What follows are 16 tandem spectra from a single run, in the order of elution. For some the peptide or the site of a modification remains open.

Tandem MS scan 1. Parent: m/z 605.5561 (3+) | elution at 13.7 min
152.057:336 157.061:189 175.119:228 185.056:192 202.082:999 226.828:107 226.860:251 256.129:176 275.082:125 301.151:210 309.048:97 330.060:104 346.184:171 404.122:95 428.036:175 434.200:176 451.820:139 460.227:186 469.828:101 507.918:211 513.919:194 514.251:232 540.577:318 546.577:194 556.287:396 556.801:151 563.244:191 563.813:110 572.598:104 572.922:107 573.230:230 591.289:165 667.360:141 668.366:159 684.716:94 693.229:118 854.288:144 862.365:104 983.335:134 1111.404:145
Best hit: SNVC[Carbamidomethyl]NEQDC[Glutathione]NGNR
Estimated confidence: leaning, 70%
Also possible: anything else (doubtful, 30%)
Interpreted peaks: {"175.119": "y1+ +R", "346.184": "y3+ +GN", "460.227": "y4+ +N", "983.335": "y6+ +DC[Glutathione]", "202.082": "b2+ +SN", "301.151": "b3+ +V", "185.056": "b2-NH3+", "404.122": "int(C[Carbamidomethyl]NE)"}

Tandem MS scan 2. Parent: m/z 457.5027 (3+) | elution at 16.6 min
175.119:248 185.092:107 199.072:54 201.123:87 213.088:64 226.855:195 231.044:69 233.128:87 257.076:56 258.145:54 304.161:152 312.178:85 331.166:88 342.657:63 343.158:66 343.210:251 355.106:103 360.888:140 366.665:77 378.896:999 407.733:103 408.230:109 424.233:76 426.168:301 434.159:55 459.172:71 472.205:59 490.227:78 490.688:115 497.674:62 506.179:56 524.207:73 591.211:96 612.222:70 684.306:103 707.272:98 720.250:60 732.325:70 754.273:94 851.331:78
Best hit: ETC[Carbamidomethyl]PYC[Glutathione]HR
Estimated confidence: tentative, 40%
Also possible: anything else (tentative, 60%)
Interpreted peaks: {"175.119": "y1+ +R", "312.178": "y2+ +H", "720.250": "y3+ +C[Glutathione]", "490.688": "y5++ +PY", "612.222": "y7-H2O++", "213.088": "b2-H2O+"}

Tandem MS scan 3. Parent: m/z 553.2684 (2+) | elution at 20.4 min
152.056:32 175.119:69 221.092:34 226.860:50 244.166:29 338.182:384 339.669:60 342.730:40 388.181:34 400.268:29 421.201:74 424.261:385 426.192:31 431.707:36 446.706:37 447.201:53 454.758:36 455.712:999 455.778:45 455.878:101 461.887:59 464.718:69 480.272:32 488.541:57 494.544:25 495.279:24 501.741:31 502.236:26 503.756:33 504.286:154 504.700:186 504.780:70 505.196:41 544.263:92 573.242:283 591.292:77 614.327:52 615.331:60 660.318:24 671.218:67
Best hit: unknown

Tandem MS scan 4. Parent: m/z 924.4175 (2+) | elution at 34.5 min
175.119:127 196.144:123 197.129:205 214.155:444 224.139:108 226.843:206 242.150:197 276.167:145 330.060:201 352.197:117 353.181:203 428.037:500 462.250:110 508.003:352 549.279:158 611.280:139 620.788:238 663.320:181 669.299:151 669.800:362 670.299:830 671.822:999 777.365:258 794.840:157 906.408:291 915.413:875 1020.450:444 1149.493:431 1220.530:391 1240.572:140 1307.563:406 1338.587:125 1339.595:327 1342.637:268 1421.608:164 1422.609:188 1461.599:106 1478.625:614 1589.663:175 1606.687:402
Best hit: QIQGNSAENENNSWTR
Estimated confidence: confident, 99%
Interpreted peaks: {"175.119": "y1+ +R", "276.167": "y2+ +T", "462.250": "y3+ +W", "549.279": "y4+ +S", "663.320": "y5+ +N", "777.365": "y6+ +N", "906.408": "y7+ +E", "1020.450": "y8+ +N", "1149.493": "y9+ +E", "1220.530": "y10+ +A", "1307.563": "y11+ +S", "1421.608": "y12+ +N", "1478.625": "y13+ +G", "1606.687": "y14+ +Q", "242.150": "b2+ +QI", "1461.599": "y13-NH3+", "1589.663": "y14-NH3+", "794.840": "y14-H2O++", "224.139": "b2-H2O+", "352.197": "b3-H2O+", "353.181": "b3-NH3+", "611.280": "b6-NH3+", "214.155": "a2+", "915.413": "precursor-H2O++", "1422.609": "y12+ isotope"}

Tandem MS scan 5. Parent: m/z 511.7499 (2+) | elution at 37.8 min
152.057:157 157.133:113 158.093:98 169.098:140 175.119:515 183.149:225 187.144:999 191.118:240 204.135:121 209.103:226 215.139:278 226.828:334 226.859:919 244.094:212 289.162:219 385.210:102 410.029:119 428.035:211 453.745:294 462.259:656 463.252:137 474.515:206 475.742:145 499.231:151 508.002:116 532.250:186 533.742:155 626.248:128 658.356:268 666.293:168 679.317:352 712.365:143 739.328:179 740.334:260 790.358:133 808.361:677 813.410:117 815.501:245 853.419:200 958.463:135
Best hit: TLEFQDNR
Estimated confidence: confident, 99%
Interpreted peaks: {"175.119": "y1+ +R", "289.162": "y2+ +N", "532.250": "y4+ +QD", "679.317": "y5+ +F", "808.361": "y6+ +E", "215.139": "b2+ +TL", "158.093": "y1-NH3+", "187.144": "a2+"}

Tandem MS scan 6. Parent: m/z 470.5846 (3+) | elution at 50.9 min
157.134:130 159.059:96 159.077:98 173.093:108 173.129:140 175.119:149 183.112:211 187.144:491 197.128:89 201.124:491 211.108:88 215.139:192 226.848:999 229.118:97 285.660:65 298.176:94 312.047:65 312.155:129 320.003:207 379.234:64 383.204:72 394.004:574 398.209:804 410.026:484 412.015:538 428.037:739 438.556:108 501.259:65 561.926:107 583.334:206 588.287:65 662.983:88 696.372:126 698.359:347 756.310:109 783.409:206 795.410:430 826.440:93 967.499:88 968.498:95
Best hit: no reliable match

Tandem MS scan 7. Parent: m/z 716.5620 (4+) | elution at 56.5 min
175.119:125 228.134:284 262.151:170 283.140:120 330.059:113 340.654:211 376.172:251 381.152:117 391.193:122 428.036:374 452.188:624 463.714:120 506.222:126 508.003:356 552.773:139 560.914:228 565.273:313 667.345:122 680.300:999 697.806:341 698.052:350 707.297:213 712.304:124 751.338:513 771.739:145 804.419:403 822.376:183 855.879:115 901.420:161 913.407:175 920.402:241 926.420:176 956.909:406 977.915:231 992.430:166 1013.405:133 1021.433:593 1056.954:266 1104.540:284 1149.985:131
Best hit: HGDAALDAASDSVRPLTTNGC[Glutathione]DESR
Estimated confidence: leaning, 80%
Also possible: anything else (doubtful, 20%)
Interpreted peaks: {"175.119": "y1+ +R", "262.151": "y2+ +S", "391.193": "y3+ +E", "506.222": "y4+ +D", "920.402": "y14++", "977.915": "y15++ +D", "1021.433": "y16++ +S", "1056.954": "y17++ +A", "1149.985": "y19++ +DA", "381.152": "b4+", "452.188": "b5+ +A", "565.273": "b6+ +L", "283.140": "b6++", "680.300": "b7+ +D", "340.654": "b7++", "751.338": "b8+ +A", "376.172": "b8++", "822.376": "b9+ +A", "712.304": "precursor-NH3++++"}

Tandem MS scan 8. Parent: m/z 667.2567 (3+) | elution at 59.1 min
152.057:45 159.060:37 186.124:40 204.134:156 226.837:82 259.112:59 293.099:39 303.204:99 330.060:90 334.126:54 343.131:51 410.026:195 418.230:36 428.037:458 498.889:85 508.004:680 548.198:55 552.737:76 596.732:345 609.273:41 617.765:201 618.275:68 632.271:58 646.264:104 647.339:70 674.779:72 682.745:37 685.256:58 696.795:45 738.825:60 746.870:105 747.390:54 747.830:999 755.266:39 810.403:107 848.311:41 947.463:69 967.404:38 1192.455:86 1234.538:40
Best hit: no reliable match

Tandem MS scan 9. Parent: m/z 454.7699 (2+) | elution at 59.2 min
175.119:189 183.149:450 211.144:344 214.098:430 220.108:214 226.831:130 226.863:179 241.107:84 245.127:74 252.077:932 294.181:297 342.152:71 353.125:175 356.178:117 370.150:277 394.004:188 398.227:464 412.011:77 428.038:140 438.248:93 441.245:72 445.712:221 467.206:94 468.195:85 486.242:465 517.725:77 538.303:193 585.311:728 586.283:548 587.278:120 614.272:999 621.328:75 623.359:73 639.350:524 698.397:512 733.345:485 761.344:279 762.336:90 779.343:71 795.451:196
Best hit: LPLVSSHR
Estimated confidence: confident, 99%
Interpreted peaks: {"175.119": "y1+ +R", "486.242": "y4+ +SSH", "585.311": "y5+ +V", "698.397": "y6+ +L", "795.451": "y7+ +P", "398.227": "y7++", "211.144": "b2+ +LP", "183.149": "a2+"}

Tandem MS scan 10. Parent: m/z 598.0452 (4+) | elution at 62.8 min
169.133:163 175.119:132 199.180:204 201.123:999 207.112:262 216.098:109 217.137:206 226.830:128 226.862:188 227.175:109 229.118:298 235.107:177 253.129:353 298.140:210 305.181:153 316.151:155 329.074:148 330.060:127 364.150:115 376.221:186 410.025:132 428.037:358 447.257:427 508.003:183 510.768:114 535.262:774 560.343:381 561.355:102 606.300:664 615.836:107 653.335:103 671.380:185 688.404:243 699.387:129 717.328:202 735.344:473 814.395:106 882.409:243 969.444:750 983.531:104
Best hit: LIAHVGC[Glutathione]VSTAESQQLAASAK
Estimated confidence: doubtful, 35%
Also possible: anything else (leaning, 65%)
Interpreted peaks: {"305.181": "y3+ +SAK", "376.221": "y4+ +A", "447.257": "y5+ +A", "560.343": "y6+ +L", "688.404": "y7+ +Q", "227.175": "b2+ +LI", "201.123": "y2-NH3+", "671.380": "y7-NH3+", "969.444": "y17-NH3++", "199.180": "a2+"}

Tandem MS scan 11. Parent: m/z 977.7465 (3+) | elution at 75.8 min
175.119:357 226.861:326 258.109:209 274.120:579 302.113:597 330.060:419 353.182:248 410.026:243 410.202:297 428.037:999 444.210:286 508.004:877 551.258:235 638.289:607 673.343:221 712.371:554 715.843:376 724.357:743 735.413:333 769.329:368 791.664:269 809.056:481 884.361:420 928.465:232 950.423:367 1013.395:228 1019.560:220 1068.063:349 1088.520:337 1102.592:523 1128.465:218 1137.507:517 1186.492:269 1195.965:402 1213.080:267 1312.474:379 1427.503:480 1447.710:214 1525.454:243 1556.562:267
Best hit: EQLGLPSSDTEISDTC[Glutathione]PAYDEEAR
Estimated confidence: tentative, 40%
Also possible: anything else (tentative, 60%)
Interpreted peaks: {"175.119": "y1+ +R", "950.423": "y8+", "1195.965": "y19++", "258.109": "b2+ +EQ", "1556.562": "y11-H2O+", "353.182": "b3-H2O+", "410.202": "b4-H2O+"}

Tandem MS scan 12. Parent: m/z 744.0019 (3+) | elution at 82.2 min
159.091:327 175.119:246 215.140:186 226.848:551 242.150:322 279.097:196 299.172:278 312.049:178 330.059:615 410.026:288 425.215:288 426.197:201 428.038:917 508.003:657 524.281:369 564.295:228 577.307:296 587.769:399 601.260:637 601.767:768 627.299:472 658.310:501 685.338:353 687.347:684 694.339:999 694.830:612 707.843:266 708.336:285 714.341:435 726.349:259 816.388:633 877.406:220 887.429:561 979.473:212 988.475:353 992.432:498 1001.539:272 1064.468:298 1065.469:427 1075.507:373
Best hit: FHC[Carbamidomethyl]GVIYDYSTAEYVSYR
Estimated confidence: confident, 99%
Interpreted peaks: {"175.119": "y1+ +R", "425.215": "y3+ +SY", "524.281": "y4+ +V", "687.347": "y5+ +Y", "816.388": "y6+ +E", "887.429": "y7+ +A", "988.475": "y8+ +T", "1075.507": "y9+ +S", "601.260": "b5+", "714.341": "b6+ +I", "877.406": "b7+ +Y", "992.432": "b8+ +D"}

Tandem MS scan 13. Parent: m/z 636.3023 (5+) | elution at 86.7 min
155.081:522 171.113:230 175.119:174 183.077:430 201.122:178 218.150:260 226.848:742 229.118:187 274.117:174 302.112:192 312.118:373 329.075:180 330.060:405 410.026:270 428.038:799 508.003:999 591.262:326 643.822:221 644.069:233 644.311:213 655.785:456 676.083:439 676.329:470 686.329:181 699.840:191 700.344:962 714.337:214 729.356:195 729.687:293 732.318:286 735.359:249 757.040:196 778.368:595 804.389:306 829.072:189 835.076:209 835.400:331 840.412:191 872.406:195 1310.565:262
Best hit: EAEFPTGIM[Oxidation]LEQHAIAIPHC[Glutathione]EAIHAK
Estimated confidence: doubtful, 35%
Also possible: anything else (leaning, 65%)
Interpreted peaks: {"218.150": "y2+ +AK", "1310.565": "y9+", "655.785": "y9++", "804.389": "y12++ +IAI", "729.356": "y17+++", "778.368": "y18+++ +M[Oxidation]", "835.076": "y20+++ +GI", "732.318": "b7+", "201.122": "y2-NH3+", "183.077": "b2-H2O+", "312.118": "b3-H2O+", "729.687": "y17+++ isotope"}

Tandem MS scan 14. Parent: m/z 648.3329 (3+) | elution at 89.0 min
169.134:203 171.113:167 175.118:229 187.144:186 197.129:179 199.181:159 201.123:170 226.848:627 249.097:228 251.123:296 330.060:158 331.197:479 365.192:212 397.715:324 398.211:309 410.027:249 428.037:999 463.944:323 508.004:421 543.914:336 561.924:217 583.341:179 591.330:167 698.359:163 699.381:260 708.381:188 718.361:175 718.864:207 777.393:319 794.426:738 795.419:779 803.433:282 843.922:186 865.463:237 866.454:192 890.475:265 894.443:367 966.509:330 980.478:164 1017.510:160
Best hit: MFQQEVTITAPNGLHTR
Estimated confidence: fairly confident, 90%
Interpreted peaks: {"175.118": "y1+ +R", "794.426": "y7+", "397.715": "y7++", "865.463": "y8+ +A", "966.509": "y9+ +T", "777.393": "y7-NH3+", "251.123": "a2+"}

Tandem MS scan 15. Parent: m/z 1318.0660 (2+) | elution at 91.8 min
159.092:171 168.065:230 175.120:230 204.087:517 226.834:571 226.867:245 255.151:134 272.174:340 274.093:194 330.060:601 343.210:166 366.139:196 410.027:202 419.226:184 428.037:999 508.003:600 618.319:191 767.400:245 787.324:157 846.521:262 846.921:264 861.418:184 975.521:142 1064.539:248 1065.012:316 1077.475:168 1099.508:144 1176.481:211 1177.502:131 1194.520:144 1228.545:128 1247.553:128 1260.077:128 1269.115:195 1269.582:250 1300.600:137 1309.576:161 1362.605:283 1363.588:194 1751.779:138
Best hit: GYGQWEYNFQGNNSEGADAQTGNK
Estimated confidence: fairly confident, 85%
Also possible: anything else (doubtful, 15%)
Interpreted peaks: {"419.226": "y4+", "618.319": "y6+ +AQ", "861.418": "y9+ +GAD", "1077.475": "y11+ +SE", "1362.605": "y14+ +GNN", "1751.779": "y17+ +NFQ", "1309.576": "precursor-NH3++", "159.092": "imm W"}

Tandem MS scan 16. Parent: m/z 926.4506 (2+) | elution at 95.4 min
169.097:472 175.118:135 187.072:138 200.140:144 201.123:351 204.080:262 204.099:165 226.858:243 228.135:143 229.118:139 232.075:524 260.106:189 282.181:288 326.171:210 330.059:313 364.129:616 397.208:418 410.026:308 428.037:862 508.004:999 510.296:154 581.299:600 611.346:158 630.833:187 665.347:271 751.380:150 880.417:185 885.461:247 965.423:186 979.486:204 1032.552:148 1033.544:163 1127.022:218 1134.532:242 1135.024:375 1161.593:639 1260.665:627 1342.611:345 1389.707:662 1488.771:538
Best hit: DLPAITLDGHQVEVC[Carbamidomethyl]AN
Estimated confidence: confident, 99%
Interpreted peaks: {"204.099": "y2+ +AN", "364.129": "y3+ +C[Carbamidomethyl]", "1342.611": "y12+", "229.118": "b2+ +DL", "326.171": "b3+ +P", "397.208": "b4+ +A", "510.296": "b5+ +I", "611.346": "b6+ +T", "1033.544": "b10+", "1161.593": "b11+ +Q", "581.299": "b11++", "1260.665": "b12+ +V", "630.833": "b12++", "1389.707": "b13+ +E", "1488.771": "b14+ +V", "187.072": "y2-NH3+", "201.123": "a2+", "169.097": "int(PA)", "200.140": "int(QV-CO)", "204.080": "int(C[Carbamidomethyl]A-CO)", "228.135": "int(QV)", "232.075": "int(C[Carbamidomethyl]A)", "260.106": "int(VC[Carbamidomethyl])", "282.181": "int(LPA)"}

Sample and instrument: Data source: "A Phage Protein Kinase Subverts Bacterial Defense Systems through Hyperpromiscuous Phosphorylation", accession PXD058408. The sample derives from Escherichia coli. The proteins had been digested by trypsin. Ions fragmented via HCD.